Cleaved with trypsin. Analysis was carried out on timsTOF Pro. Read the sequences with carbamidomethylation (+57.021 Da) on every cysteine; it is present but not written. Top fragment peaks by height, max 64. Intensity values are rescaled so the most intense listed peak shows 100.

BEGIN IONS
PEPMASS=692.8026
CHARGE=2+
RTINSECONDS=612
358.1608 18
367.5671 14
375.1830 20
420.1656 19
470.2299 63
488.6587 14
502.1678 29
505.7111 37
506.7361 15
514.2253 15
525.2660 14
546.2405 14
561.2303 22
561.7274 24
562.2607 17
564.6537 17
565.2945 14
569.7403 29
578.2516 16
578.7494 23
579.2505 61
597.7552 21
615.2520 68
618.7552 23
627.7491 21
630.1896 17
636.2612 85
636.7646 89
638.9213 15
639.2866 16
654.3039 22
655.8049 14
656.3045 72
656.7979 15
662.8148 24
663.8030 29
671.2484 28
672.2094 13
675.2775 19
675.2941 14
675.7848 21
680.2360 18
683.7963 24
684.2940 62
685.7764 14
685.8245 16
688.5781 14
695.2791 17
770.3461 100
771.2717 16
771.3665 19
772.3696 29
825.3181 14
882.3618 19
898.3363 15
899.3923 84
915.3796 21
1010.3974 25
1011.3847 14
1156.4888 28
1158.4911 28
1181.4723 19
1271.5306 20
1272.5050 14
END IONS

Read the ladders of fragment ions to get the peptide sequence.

Converting the precursor at m/z 692.8026 (2+) to neutral mass gives 1383.591 Da.

y series from the C-terminal end, starting value H2O + H+ (19.018):
y(n) 470.2299: +451.2121 = an open gap
y(n) 656.3045: +186.0746 = W
y(n) 770.3461: +114.0416 = N
y(n) 899.3923: +129.0462 = E
y(n) 1156.4888: +257.0965 = a gap (could be A + W, or C(+57.02) + P, or E + Q, in either order)
y(n) 1271.5306: +115.0418 = D
From the final y ion to the whole peptide (MH+): 113.07 = L/I

With a proton (1.007) as the starting point, the b ladder from the N-terminus reads:
b(n) 358.1608: +357.1535 = an open gap
b(n) 615.2520: +257.0912 = a gap (could be C(+57.02) + P, or E + Q, in either order)
b(n) 915.3796: +300.1276 = a gap (could be H + Y, or N + W, in either order)
b(n) 1181.4723: +266.0927 = a gap (could be E + H, in either order)
Step from the final b ion to the whole peptide (MH+ - H2O): 185.12 = a gap (could be G + K, in either order)

Across the two ladders, b 358.1608 to the complement of y 1156.4888: 129.04 = E
Across the two ladders, b 358.1608 to the complement of y 899.3923: 128.05 = Q

That gives LDEQENW<266.0927><185.12>; these steps do not settle the rest. L = Leu or Ile.

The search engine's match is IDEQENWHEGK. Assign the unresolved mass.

266.0927 Da is HE, whose residues add up to 266.102.
185.12 Da is GK, whose residues add up to 185.116.
Its calculated mass is 1383.606 Da, and the precursor gives 1383.591.

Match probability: 99%
Peaks accounted for: y6 = 770.3461, y10²⁺ M+1 = 636.7646, y10²⁺ = 636.2612, y7 = 899.3923, y5 = 656.3045, b5 = 615.2520, y4 = 470.2299, precursor-NH3²⁺ = 684.2940, y8-NH3²⁺ = 505.7111, y9-H2O²⁺ = 569.7403, y9 = 1156.4888, precursor-H2O²⁺ = 683.7963, y9²⁺ = 578.7494, y10-NH3²⁺ = 627.7491, b7 = 915.3796, y10 = 1271.5306, y7-NH3 = 882.3618, b9 = 1181.4723, b3 = 358.1608, y5-NH3 = 639.2866, b7-NH3 = 898.3363, y8²⁺ = 514.2253